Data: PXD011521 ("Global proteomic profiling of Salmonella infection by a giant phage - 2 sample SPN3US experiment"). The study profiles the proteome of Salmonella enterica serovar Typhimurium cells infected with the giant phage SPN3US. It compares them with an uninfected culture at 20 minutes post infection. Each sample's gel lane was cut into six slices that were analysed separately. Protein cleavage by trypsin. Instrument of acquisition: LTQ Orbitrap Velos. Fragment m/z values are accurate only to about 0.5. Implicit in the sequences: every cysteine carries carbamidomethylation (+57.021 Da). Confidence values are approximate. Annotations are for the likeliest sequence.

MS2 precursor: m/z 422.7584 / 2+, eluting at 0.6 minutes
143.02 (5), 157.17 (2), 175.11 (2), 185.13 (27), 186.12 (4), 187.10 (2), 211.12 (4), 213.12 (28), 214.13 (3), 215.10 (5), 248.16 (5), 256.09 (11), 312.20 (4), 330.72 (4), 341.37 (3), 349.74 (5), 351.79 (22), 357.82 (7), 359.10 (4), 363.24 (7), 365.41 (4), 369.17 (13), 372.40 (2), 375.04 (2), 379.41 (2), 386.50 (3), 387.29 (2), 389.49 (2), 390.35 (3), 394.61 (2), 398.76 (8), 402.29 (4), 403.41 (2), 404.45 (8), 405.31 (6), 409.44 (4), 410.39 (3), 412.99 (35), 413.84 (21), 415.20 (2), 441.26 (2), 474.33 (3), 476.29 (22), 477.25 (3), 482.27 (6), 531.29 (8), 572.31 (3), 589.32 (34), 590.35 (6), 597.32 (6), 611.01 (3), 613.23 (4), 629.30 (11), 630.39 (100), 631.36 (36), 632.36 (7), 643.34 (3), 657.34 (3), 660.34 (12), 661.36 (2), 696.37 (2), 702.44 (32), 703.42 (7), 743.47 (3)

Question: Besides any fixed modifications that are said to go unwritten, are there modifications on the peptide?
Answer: Nope.

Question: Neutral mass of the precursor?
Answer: 843.502 Da, i.e. (m/z − 1.00728) × 2.

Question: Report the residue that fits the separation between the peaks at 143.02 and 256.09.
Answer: The residue mass of leucine or isoleucine (L/I) is 113.08, which matches the gap of 113.07.

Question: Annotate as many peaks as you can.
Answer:
248.16  y2 +TK
363.24  y3 +D
476.29  y4 +L
589.32  y5 +L
702.44  y6 +I
351.79  y6²⁺
143.02  b2 +AA
256.09  b3 +I
369.17  b4 +L
482.27  b5 +L
597.32  b6 +D
572.31  y5-NH3
477.25  y4 iso1
590.35  y5 iso1
703.42  y6 iso1

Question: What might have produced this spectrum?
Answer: AAILLDTK
Confidence: 99%

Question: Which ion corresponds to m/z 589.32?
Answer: Peak at m/z 589.32, assigned y5: the last 5 residues (LLDTK), charge 1+.